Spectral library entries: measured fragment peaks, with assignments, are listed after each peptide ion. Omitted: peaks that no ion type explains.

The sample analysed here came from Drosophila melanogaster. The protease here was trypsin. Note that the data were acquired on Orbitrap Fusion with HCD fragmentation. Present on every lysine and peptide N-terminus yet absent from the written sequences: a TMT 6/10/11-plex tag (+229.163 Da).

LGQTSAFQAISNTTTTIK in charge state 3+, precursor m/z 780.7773
120.081 [43] imm F;
216.098 [6] internal NT;
230.170 [40] whole tag;
276.134 [17] internal FQ;
303.130 [5] internal SNT;
343.254 [9] b1;
376.275 [75] y1;
489.359 [37] y2;
528.334 [15] b3;
590.407 [34] y3;
629.381 [12] b4;
691.455 [35] y4;
698.403 [13] b5-H2O;
716.413 [31] b5;
759.456 [13] a6;
769.440 [10] b6-H2O;
787.451 [100] b6;
792.502 [29] y5;
893.550 [13] y6;
906.524 [9] a7;
934.519 [43] b7;
1007.593 [10] y7;
1034.582 [7] a8;
1062.577 [36] b8;
1077.599 [8] y8-NH3;
1094.624 [21] y8;
1133.614 [39] b9;
1246.698 [11] b10
Assignment confidence: 0.99

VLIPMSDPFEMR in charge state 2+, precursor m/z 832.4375
120.081 [5] imm F;
175.119 [13] y1;
217.133 [4] internal PF-CO;
230.170 [53] whole tag;
245.128 [4] internal PF;
289.132 [4] y2-NH3;
301.243 [16] a1;
306.159 [19] y2;
329.238 [40] b1;
374.170 [8] internal PFE;
414.327 [6] a2;
431.159 [6] internal PMSD;
442.322 [58] b2;
505.211 [4] internal PFEM;
527.411 [5] a3;
555.406 [33] b3;
662.296 [8] y5-NH3;
679.322 [100] y5;
985.557 [8] b7;
1109.473 [16] y9;
1335.642 [5] y11
Assignment confidence: 0.98

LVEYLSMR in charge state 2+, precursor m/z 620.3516
136.076 [19] imm Y;
158.093 [20] y1-NH3;
175.119 [73] y1;
191.085 [14] internal SM-CO;
219.080 [10] internal SM;
229.118 [10] internal VE;
230.170 [92] whole tag;
289.133 [22] y2-NH3;
293.113 [5] internal EY;
306.159 [11] y2;
315.259 [33] a1;
343.254 [53] b1;
376.165 [20] y3-NH3;
392.182 [11] internal VEY;
393.192 [10] y3;
414.328 [8] a2;
442.323 [33] b2;
489.249 [6] y4-NH3;
506.276 [8] y4;
543.371 [10] a3;
571.366 [100] b3;
611.347 [11] precursor-H2O^2;
669.339 [46] y5;
706.434 [15] a4;
734.429 [91] b4;
798.382 [25] y6;
819.519 [8] a5;
847.514 [40] b5;
897.451 [50] y7;
916.535 [18] b6-H2O;
934.546 [31] b6
Assignment confidence: 0.99

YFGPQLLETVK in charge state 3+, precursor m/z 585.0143
120.081 [4] imm F;
215.139 [4] internal LE-CO;
226.118 [14] internal PQ;
230.170 [28] whole tag;
243.134 [5] internal LE;
283.139 [3] internal GPQ;
365.237 [4] a1;
376.275 [76] y1;
393.233 [16] b1;
475.343 [33] y2;
540.301 [22] b2;
576.393 [43] y3;
597.323 [96] b3;
687.423 [15] y4-H2O;
705.434 [43] y4;
794.439 [22] a5;
800.507 [4] y5-H2O;
818.518 [13] y5;
822.434 [100] b5;
907.524 [11] a6;
935.518 [29] b6
Assignment confidence: 0.99